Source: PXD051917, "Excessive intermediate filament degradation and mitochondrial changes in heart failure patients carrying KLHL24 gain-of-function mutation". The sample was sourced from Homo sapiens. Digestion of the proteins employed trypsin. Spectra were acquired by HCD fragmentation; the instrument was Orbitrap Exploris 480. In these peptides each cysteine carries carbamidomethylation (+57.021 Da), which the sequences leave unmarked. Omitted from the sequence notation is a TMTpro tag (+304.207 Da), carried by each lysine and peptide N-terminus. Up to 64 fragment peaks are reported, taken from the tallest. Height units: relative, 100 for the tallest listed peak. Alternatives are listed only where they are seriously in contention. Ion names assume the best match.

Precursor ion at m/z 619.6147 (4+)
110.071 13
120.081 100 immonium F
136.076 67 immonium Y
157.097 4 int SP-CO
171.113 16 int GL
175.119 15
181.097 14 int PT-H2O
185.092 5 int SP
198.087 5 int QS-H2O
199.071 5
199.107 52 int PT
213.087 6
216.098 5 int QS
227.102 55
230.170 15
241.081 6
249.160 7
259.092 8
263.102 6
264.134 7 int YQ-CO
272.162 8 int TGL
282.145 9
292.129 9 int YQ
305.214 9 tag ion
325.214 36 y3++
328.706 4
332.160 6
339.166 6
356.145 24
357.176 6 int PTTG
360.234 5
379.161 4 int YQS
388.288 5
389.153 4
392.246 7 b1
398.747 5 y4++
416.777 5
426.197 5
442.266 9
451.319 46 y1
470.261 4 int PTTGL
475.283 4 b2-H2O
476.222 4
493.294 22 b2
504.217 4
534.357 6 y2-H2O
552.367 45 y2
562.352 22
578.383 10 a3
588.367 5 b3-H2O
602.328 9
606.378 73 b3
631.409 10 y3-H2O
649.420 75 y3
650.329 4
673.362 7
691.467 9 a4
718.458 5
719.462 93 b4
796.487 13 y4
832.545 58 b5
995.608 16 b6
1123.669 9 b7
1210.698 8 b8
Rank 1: STLLLYQSPTTGLFPTK (confidence 99%)
Modifications: only the fixed ones
Elemental formula: C103[13C]14H189N21[15N]4O32
Protein: Phosphorylase b kinase regulatory subunit beta (PHKB, Q93100)
Position in protein: 58-74